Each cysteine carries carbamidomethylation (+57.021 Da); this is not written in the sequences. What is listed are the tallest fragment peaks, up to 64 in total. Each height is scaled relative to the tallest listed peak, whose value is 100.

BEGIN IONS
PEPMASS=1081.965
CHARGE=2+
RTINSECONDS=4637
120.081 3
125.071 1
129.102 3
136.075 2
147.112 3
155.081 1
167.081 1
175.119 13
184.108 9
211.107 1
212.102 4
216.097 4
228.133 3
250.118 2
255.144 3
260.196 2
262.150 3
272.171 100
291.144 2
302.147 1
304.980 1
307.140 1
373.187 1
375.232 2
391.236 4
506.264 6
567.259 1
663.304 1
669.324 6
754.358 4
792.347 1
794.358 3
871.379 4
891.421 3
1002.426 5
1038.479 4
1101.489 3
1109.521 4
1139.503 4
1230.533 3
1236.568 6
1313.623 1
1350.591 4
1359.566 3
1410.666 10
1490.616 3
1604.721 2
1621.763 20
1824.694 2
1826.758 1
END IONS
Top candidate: LNTNTEMEEVMSDYN[Deamidated]MLK (prob. 99%)
Modified residues: deamidation on N15; Cleavages seen: 12 of 17; Organism: Mus musculus; Observed mass: 2161.915 Da
Fragment annotation: 129.102: y1-H2O+, 136.075: imm(Y), 147.112: y1+, 211.107: b2-NH3+, 228.133: b2+, 260.196: y2+, 391.236: y3+, 506.264: y4+, 669.324: y5+, 871.379: y7+, 1002.426: y8+, 1101.489: y9+, 1230.533: y10+, 1359.566: y11+, 1490.616: y12+

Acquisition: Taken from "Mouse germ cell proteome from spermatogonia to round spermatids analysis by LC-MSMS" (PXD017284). The sample comes from Mus musculus. Enzyme used for proteolysis: trypsin. MS/MS on Q Exactive HF, fragmentation by HCD.